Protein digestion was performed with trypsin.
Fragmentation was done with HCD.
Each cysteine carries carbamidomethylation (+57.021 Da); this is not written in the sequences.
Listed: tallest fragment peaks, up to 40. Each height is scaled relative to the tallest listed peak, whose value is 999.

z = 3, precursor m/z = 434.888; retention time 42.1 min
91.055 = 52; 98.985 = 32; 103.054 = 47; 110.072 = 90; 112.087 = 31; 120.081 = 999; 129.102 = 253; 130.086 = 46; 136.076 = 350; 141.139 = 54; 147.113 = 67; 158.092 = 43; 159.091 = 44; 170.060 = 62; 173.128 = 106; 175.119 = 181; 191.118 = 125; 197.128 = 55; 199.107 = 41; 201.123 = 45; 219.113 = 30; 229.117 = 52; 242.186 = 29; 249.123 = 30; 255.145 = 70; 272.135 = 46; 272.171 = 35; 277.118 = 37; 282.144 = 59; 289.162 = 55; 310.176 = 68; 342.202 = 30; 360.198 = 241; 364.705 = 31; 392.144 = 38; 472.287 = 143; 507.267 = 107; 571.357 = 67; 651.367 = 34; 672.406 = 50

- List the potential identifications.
  - LKFEDYFANR [99%]

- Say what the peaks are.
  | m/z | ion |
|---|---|
| 112.087 | immonium R-NH3 |
| 120.081 | immonium F |
| 136.076 | immonium Y |
| 158.092 | y1-NH3 |
| 175.119 | y1 |
| 191.118 | internal FA-CO |
| 219.113 | internal FA |
| 242.186 | b2 |
| 249.123 | internal FE-CO |
| 272.135 | y2-NH3 |
| 277.118 | internal FE |
| 289.162 | y2 |
| 360.198 | y3 |
| 392.144 | internal FED |
| 507.267 | y4 |

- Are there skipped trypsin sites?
  Count: 1. Location: after K2.

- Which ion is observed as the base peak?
  The ion at m/z 120.081 is immonium F, corresponding to the immonium ion of phenylalanine.

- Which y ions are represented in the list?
  y1, y2, y3 and y4.

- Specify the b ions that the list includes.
  b2.